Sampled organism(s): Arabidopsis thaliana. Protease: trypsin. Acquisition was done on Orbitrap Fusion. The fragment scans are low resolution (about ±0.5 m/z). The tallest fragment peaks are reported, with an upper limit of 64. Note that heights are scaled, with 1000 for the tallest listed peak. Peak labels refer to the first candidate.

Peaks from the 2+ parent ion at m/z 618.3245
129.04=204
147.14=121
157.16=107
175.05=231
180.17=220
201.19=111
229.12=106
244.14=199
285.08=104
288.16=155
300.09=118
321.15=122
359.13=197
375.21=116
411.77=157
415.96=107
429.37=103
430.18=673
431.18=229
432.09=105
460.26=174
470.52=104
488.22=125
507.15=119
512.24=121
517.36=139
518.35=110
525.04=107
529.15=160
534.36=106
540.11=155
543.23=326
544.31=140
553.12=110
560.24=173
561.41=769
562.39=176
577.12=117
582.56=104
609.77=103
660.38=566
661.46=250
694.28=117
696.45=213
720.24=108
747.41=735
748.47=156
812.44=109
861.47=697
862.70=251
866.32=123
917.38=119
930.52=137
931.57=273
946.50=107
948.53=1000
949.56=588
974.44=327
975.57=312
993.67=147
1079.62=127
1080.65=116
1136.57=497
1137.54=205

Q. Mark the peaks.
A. 175.05 y(1) +R, 359.13 y(3) +AI, 460.26 y(4) +T, 561.41 y(5) +T, 660.38 y(6) +V, 747.41 y(7) +S, 861.47 y(8) +N, 948.53 y(9) +S, 1079.62 y(10) +M, 1136.57 y(11) +G, 157.16 b(2) +VG, 375.21 b(4) +MS, 129.04 a(2), 288.16 b(3) or y(2), 930.52 y(9)-18 or b(10)-18, 562.39 y(5)+i, 661.46 y(6)+i, 748.47 y(7)+i, 949.56 y(9)+i, 1137.54 y(11)+i

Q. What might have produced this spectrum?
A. VGMSNSVTTAIR
Match confidence: firm, 99%

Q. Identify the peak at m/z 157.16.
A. Assignment for m/z 157.16: b(2), i.e. the first 2 residues (VG), charge 1+.

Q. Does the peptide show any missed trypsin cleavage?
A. Missed cleavages: none.